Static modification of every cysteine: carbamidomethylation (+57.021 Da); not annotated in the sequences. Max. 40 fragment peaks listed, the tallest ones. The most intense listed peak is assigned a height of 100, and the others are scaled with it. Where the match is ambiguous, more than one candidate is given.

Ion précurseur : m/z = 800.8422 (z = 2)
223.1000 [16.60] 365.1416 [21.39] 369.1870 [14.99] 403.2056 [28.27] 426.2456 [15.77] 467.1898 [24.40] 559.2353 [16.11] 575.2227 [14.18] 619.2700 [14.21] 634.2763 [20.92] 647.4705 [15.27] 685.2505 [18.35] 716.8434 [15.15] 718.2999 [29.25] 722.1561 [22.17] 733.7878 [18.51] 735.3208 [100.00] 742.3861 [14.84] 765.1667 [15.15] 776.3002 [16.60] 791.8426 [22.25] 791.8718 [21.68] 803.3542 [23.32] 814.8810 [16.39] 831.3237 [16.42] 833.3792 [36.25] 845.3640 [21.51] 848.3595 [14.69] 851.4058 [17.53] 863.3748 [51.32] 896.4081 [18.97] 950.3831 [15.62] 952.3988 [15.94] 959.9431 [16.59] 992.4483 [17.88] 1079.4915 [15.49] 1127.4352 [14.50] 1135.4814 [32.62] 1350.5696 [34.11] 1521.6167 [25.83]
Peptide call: SYNTGSQQTCANNR (99%)
Formula: C61H97N23O26S; Precursor error: +0.2 ppm; Cleavages seen: 8 of 13; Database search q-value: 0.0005; From protein: Nidogen-1 (Nid1, P10493); Organism: Mus musculus; Specificity: one end was not made by the enzyme
Identified fragments:
223.1000 [16.60][?] 365.1416 [21.39][b3] 369.1870 [14.99][?] 403.2056 [28.27][y3] 426.2456 [15.77][?] 467.1898 [24.40][?] 559.2353 [16.11][y10-H2O^2] 575.2227 [14.18][?] 619.2700 [14.21][?] 634.2763 [20.92][y5] 647.4705 [15.27][?] 685.2505 [18.35][?] 716.8434 [15.15][?] 718.2999 [29.25][y6-NH3] 722.1561 [22.17][?] 733.7878 [18.51][?] 735.3208 [100.00][y6] 742.3861 [14.84][?] 765.1667 [15.15][?] 776.3002 [16.60][?] 791.8426 [22.25][precursor-H2O^2] 791.8718 [21.68][?] 803.3542 [23.32][?] 814.8810 [16.39][?] 831.3237 [16.42][?] 833.3792 [36.25][?] 845.3640 [21.51][y7-H2O] 848.3595 [14.69][b8-H2O] 851.4058 [17.53][?] 863.3748 [51.32][y7] 896.4081 [18.97][?] 950.3831 [15.62][b9-NH3] 952.3988 [15.94][?] 959.9431 [16.59][?] 992.4483 [17.88][?] 1079.4915 [15.49][?] 1127.4352 [14.50][b10] 1135.4814 [32.62][y10] 1350.5696 [34.11][y12] 1521.6167 [25.83][?]

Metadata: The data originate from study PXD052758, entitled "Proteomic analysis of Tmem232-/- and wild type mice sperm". The sample comes from Mus musculus. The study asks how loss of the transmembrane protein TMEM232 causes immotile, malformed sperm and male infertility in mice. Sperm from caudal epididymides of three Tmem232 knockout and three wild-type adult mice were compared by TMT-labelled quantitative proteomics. Experimental condition: material: sperm from caudal epididymis; time: 8 weeks old; multiplexed genotypes: Tmem232 knockout and wild type. Digestion of the proteins employed trypsin. Measured on timsTOF Pro. Fragments with a clear isotope pattern were recalculated as singly charged ions.